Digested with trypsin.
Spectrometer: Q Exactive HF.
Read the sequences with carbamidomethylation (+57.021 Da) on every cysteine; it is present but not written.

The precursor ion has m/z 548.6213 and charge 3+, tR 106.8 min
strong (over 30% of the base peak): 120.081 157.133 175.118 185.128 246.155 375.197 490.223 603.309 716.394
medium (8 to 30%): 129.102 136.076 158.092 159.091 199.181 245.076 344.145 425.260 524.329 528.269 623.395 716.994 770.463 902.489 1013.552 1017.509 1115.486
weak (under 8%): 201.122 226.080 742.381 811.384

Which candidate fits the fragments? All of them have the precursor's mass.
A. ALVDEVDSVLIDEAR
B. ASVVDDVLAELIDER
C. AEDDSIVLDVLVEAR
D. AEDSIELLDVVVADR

A

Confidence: near certain
Explained peaks: 157.13 a2, 158.09 y1-NH3, 175.12 y1, 185.13 b2, 245.08 int. DE, 246.16 y2, 344.15 int. VDE, 375.20 y3, 490.22 y4, 528.27 b5, 603.31 y5, 716.39 y6, 811.38 b8-H2O, 902.49 y8, 1017.51 y9